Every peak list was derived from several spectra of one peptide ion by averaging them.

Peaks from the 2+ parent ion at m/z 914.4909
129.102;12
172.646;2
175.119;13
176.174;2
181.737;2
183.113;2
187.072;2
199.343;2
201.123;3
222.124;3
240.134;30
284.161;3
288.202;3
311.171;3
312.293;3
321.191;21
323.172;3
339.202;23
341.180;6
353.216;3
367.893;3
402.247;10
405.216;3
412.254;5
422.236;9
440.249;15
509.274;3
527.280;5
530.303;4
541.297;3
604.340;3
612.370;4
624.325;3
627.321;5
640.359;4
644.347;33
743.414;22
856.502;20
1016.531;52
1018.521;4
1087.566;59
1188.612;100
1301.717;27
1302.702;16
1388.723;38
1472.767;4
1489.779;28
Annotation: 175.119 is y1; 288.202 is y2; 402.247 is y3; 530.303 is y4; 644.347 is y5; 743.414 is y6; 856.502 is y7; 1016.531 is y8; 1087.566 is y9; 1188.612 is y10; 1388.723 is y12; 1489.779 is y13; 240.134 is b2; 339.202 is b3; 440.249 is b4; 527.280 is b5; 640.359 is b6; 627.321 is y5-NH3; 222.124 is b2-H2O; 321.191 is b3-H2O; 422.236 is b4-H2O; 509.274 is b5-H2O; 412.254 is a4; 612.370 is a6; 183.113 is internal-VT-H2O; 201.123 is internal-VT
Best hit: Q[Gln->pyro-Glu]KVTSLTAC[Carbamidomethyl]LVNQNLR
Estimated confidence: very strong, 99%
Mods: cyclisation to pyroglutamate on Q1 and carbamidomethylation on C9; Chemical formula: C77H134N24O25S; Share of listed intensity explained: 82%; Protein: Thy-1 membrane glycoprotein (Thy1, P01831); Residues the ladder does not order: Q1-K2

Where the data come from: Sample source (organism): Mus musculus. Method used for fragmentation: HCD.